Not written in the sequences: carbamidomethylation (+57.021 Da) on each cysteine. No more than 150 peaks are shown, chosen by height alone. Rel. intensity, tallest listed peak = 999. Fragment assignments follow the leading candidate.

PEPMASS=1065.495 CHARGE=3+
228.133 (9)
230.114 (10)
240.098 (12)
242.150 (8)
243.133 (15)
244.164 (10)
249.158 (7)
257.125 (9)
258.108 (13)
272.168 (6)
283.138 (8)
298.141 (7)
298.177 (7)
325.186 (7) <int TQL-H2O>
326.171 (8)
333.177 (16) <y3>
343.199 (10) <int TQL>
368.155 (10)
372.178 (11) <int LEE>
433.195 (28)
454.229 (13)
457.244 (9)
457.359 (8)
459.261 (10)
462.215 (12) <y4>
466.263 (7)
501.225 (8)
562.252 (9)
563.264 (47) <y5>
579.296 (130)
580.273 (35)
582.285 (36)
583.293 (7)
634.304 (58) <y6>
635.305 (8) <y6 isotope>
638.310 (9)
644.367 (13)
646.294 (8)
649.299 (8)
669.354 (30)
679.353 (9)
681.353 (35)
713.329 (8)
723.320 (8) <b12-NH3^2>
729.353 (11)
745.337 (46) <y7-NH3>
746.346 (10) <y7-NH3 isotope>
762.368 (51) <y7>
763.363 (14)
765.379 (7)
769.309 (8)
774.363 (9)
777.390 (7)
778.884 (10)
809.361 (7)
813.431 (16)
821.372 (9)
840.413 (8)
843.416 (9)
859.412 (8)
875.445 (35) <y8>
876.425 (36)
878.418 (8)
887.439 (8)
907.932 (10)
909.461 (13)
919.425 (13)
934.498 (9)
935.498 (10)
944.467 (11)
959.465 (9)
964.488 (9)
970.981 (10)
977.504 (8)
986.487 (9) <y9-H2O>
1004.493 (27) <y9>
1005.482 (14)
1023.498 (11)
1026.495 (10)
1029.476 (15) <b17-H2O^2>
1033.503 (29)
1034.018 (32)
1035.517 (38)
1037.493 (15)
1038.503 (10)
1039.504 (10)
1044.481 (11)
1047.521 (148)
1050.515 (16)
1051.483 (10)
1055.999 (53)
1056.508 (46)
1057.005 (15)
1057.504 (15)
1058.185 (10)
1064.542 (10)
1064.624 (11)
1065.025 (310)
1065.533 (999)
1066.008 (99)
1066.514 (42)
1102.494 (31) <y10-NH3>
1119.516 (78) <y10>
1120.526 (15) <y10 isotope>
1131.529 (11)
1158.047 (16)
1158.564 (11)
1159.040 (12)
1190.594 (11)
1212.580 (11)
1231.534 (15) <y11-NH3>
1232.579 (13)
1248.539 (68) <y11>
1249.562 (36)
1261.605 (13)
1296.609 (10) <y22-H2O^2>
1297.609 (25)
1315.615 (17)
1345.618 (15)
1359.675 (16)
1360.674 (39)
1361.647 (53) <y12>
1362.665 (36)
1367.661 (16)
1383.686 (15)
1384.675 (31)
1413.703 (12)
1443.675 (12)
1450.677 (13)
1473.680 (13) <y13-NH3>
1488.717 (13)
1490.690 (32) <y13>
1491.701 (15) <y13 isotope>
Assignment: (+42.01)-ALETQMEEMKTQLEELEDELQATEDAK
Confidence: 90%
Lower-ranked matches: none
Molecular formula: C132H216N32O55S2
Theoretical neutral mass: 3193.4530 Da
Matched intensity: 18%
Taxon: Homo sapiens
Neutral mass: 3193.463 Da

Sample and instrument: The sample derives from Homo sapiens. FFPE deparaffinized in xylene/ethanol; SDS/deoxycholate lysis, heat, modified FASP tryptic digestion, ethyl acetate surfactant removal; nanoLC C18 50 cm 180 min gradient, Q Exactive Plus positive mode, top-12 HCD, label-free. Recorded for this sample: material: colon mucosal biopsy (sigmoid colon); clinical group: healthy; treatment: formalin-fixed paraffin-embedded; time: 0 min before stabilization; method: label-free nanoLC-MS/MS, Q Exactive Plus, positive HCD. The proteins had been digested by trypsin. Fragmentation by HCD.